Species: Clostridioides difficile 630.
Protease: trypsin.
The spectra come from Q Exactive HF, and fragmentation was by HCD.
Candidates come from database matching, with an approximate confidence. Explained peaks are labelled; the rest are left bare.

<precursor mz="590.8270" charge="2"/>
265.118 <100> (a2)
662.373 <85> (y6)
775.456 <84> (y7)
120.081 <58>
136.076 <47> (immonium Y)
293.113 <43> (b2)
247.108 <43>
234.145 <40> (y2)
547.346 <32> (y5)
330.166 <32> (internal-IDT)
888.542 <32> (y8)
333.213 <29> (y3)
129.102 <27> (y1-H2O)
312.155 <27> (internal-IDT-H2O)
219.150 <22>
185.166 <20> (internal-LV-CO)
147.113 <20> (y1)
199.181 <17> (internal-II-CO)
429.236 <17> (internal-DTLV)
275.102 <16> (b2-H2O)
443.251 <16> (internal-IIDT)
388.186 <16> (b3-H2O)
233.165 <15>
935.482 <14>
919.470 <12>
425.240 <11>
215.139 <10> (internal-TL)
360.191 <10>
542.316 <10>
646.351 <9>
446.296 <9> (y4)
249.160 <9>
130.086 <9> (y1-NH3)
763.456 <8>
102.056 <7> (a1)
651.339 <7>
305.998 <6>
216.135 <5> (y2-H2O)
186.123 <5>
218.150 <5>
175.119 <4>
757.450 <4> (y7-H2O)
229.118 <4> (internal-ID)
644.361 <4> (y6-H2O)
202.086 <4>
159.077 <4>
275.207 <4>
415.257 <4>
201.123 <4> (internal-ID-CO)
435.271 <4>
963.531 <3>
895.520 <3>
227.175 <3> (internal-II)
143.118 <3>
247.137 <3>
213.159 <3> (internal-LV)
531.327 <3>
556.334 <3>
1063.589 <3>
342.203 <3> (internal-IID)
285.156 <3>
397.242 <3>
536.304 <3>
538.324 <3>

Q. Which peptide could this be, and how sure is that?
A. EYIIDTLVSK - near certain

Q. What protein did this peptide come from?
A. Transcription antiterminator, PTS operon regulator (CD630_23280, Q185K2), residues 862 to 871.

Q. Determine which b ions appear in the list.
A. b2.

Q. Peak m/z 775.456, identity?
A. m/z 775.456, ion y7, the last 7 residues (IDTLVSK), charge 1+.